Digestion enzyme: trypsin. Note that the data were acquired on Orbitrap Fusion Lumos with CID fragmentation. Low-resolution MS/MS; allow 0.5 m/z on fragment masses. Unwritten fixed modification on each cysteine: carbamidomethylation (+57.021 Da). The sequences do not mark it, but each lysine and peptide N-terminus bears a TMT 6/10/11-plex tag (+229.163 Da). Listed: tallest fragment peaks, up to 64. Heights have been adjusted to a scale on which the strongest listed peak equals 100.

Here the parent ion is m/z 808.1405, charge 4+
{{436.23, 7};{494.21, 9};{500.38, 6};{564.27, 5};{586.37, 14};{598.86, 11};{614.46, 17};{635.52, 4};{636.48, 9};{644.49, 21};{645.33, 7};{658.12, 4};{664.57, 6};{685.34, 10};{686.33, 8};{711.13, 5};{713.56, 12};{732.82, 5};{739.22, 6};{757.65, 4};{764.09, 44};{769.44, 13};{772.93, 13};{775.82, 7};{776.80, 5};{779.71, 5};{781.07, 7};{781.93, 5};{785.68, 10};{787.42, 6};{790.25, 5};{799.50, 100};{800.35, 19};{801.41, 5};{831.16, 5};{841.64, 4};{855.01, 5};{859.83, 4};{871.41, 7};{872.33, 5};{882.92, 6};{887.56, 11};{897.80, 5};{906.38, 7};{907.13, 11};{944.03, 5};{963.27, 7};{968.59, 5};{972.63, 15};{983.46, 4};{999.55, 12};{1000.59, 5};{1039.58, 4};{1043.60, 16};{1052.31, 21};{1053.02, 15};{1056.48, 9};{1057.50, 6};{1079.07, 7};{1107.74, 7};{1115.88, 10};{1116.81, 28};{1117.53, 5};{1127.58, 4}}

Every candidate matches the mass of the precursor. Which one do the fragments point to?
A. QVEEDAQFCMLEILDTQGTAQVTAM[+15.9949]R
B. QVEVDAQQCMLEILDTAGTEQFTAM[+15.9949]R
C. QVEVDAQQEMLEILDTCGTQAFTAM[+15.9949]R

B, which is QVEVDAQQCMLEILDTAGTEQFTAM[+15.9949]R. Match counts for b and y ions: 2 for A, 16 for B and 9 for C.

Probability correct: 98%
Peak labels: y4 494.21 | b3 586.37 | b9^2 644.49 | b4 685.34 | y6 769.44 | y14^2 785.68 | b6 871.41 | b6 13C 872.33 | b13^2 887.56 | b14^2 944.03 | b7 or y8 999.55 | b16^2 or y18^2 1052.31 | y9 1056.48 | y9 13C 1057.50 | y19^2 or b18^2 1115.88